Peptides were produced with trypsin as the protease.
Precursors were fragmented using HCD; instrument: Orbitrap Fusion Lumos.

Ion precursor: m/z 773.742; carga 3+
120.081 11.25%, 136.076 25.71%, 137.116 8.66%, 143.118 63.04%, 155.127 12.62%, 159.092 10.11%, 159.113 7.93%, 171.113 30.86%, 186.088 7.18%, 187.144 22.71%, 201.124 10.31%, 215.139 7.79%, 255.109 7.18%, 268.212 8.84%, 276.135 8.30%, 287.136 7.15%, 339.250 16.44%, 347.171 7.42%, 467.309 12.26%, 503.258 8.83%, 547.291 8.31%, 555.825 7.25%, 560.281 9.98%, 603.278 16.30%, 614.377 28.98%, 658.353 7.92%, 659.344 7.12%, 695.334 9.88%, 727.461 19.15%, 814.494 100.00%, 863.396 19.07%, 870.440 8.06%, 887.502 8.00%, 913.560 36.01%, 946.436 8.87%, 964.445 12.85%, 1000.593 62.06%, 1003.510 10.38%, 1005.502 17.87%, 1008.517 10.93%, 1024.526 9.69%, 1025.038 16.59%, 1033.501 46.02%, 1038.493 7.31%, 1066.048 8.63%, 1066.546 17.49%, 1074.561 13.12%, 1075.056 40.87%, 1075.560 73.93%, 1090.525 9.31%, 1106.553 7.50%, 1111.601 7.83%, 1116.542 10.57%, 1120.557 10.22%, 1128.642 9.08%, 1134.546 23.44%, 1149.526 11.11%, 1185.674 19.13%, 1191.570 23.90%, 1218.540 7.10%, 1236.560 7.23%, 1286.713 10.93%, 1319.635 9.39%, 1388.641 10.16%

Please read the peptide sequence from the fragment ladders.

Precursor m/z 773.742 at 3+ works out to 2318.204 Da neutral mass.

y ions in order from the C-terminus, measured from water plus a proton (19.018):
y1 155.127: +136.109 = K(+8.01)
y2 268.212: +113.085 = L/I
y3 339.250: +71.038 = A
y4 467.309: +128.059 = Q
y5 614.377: +147.068 = F
y6 727.461: +113.084 = L/I
y7 814.494: +87.033 = S
y8 913.560: +99.066 = V
y9 1000.593: +87.033 = S
y10 1128.642: +128.049 = Q
y11 1185.674: +57.032 = G
y12 1286.713: +101.039 = T
Subtracting the last y ion from MH+: 1032.50 = a stretch of undetermined residues

From a start of one proton (1.007), the b ions read from the N-terminal end:
b2 171.113: +170.106 = a gap that fits A + V, or G + L/I (order open)
b(n) 658.353: +487.240 = a stretch of undetermined residues
b(n) 870.440: +212.087 = a gap that fits D + P (order open)
b(n) 1033.501: +163.061 = Y
b(n) 1134.546: +101.045 = T
b(n) 1191.570: +57.024 = G
b(n) 1319.635: +128.065 = Q

The steps fix {170.106}{487.240}{212.087}YTGQSVSLFQALK(+8), where a mass stands for residues that they leave open. Read L as L or I.

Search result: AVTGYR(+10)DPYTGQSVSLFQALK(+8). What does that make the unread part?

The gap of 170.106 is AV, calculated 170.106.
The gap of 487.240 is TGYR(+10), calculated 487.242.
The gap of 212.087 is DP, calculated 212.080.
The whole peptide comes to 2318.203 Da, against 2318.204 measured.

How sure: confident, 99%
Peak annotations: 155.13 -> y1 +K(+8); 268.21 -> y2 +L; 339.25 -> y3 +A; 467.31 -> y4 +Q; 614.38 -> y5 +F; 727.46 -> y6 +L; 814.49 -> y7 +S; 913.56 -> y8 +V; 1000.59 -> y9 +S; 1128.64 -> y10 +Q; 1185.67 -> y11 +G; 1286.71 -> y12 +T; 1024.53 -> y18++; 1075.06 -> y19++ +T; 171.11 -> b2 +AV; 658.35 -> b6; 870.44 -> b8 +DP; 1033.50 -> b9 +Y; 1134.55 -> b10 +T; 1191.57 -> b11 +G; 1319.64 -> b12 +Q; 137.12 -> y1-H2O; 555.83 -> y10-H2O++; 1066.05 -> y19-H2O++; 1066.55 -> y19-NH3++; 1116.54 -> b10-H2O; 1388.64 -> b13-H2O; 143.12 -> a2; 1005.50 -> a9; 1106.55 -> a10; 186.09 -> GQ internal; 201.12 -> VT internal; 276.14 -> FQ internal; 287.14 -> TGQ internal; 347.17 -> FQA internal; 120.08 -> immonium F; 136.08 -> immonium Y; 1075.56 -> y19++ iso1